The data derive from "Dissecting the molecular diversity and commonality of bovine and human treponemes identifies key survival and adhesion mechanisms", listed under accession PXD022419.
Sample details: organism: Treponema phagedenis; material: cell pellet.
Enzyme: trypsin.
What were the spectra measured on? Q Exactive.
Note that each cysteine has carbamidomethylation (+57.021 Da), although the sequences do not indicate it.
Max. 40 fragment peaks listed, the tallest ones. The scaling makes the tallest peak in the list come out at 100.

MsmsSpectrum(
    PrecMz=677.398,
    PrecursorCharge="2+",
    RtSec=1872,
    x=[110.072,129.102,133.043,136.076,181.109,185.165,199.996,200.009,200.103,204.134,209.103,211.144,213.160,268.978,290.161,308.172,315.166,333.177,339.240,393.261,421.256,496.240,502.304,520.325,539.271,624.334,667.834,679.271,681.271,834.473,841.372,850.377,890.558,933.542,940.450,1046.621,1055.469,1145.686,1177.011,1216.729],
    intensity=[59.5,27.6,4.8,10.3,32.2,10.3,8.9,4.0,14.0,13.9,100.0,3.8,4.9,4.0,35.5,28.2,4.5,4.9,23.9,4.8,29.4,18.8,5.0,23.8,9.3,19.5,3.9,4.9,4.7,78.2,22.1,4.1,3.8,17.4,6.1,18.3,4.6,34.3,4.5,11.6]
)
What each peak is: 204.134 (y2 +GK), 333.177 (y3 +E), 496.240 (y4 +Y), 624.334 (y5 +K), 834.473 (y7 +PI), 933.542 (y8 +V), 1046.621 (y9 +I), 1145.686 (y10 +V), 1216.729 (y11 +A), 209.103 (b2 +HA), 308.172 (b3 +V), 421.256 (b4 +I), 520.325 (b5 +V), 129.102 (y1-18), 315.166 (y3-18), 290.161 (b3-18), 181.109 (a2), 393.261 (a4), 185.165 (int VI-28), 211.144 (int PI), 213.160 (int VI), 339.240 (int PIK), 502.304 (int PIKY), 110.072 (Imm-H), 136.076 (Imm-Y)
Possible peptides:
1. HAVIVPIKYEGK, probability 99%
Formula: C64H104N16O16
Monoisotopic mass: 1352.7816 Da
Bond coverage: 9 of 11
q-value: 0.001
Source protein: Proline--tRNA ligase (proS, A0A0B7H3D2)
Measured neutral mass: 1352.781 Da
Peptide ends: one end was not made by the enzyme